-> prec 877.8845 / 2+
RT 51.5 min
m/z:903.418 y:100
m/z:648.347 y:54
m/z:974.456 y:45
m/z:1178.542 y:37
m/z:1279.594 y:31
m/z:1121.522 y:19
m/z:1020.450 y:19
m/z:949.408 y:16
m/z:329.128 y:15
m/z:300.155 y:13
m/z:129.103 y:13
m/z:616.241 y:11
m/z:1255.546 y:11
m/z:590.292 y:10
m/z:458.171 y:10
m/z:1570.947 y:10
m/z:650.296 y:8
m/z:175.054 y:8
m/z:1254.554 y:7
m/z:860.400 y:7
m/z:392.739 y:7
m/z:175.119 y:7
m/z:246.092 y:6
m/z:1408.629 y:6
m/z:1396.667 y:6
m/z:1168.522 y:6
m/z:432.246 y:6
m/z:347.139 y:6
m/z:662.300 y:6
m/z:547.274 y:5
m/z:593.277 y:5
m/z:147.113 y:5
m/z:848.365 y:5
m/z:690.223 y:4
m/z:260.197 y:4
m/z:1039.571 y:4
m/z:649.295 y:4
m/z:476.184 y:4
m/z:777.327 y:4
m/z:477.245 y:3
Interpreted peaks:
- 175.119: y1
- 590.292: y6
- 903.418: y9
- 974.456: y10
- 1121.522: y11
- 1178.542: y12
- 1279.594: y13
- 1408.629: y14
- 175.054: b1
- 246.092: b2
- 347.139: b3
- 476.184: b4
- 949.408: b9
- 329.128: b3-H2O
- 458.171: b4-H2O
- 616.241: b6-H2O
Leading candidate: (+43.01)-MATETGFAPSEGSEAAR - high, 90%
PTMs: carbamylation on the N-terminus
Chemical formula: C71H111N21O29S
Calculated mass: 1753.7577 Da
Error: -1.9 ppm
Share of listed intensity explained: 61%
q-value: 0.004
Protein: Flagellar filament outer layer protein (flaA, A0A0B7GZY3)
Precursor neutral mass: 1753.754 Da
Order not shown by the fragments: S10-E11, G12-A16

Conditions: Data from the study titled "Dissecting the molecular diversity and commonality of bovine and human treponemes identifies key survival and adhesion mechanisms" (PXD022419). Sample details: organism: Treponema phagedenis; material: cell pellet. The digestion used trypsin. The instrument used was Q Exactive.